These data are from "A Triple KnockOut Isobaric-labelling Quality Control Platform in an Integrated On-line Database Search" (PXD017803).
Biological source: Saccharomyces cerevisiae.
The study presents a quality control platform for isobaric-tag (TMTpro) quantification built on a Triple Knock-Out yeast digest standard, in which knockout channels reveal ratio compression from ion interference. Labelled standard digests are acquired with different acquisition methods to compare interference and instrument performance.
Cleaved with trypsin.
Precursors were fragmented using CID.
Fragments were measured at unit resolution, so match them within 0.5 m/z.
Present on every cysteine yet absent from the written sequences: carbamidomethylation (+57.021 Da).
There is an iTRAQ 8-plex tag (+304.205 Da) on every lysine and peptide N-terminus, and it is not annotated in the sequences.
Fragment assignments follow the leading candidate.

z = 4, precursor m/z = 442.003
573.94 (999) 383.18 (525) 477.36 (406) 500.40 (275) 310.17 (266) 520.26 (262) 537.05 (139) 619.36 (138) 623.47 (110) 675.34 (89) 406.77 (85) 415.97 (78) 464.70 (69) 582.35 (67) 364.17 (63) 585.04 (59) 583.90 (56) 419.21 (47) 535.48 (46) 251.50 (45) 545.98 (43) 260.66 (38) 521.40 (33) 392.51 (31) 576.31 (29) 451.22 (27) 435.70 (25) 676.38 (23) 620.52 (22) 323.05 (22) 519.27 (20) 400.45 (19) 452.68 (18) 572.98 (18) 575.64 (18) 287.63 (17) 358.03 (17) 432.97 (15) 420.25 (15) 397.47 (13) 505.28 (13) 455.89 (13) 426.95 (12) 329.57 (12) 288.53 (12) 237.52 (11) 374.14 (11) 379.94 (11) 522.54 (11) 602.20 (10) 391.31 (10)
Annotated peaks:
  573.94 y7²⁺
  383.18 y7³⁺
  500.40 y6²⁺
  310.17 b3²⁺ or y5³⁺
  520.26 b2
  619.36 b3
  623.47 y8²⁺
  464.70 y5²⁺
  364.17 a1
  419.21 b5²⁺
  521.40 b2 M+1
  451.22 y1
  620.52 b3 M+1
Ranked matches: {"SQVFAQHPDK": "98%"}
Intensity explained: 64%
Bonds covered: 5 of 9
Organism: Saccharomyces cerevisiae
Observed mass: 1763.983 Da
Residues whose order the peaks leave open: S1-Q2, Q6-D9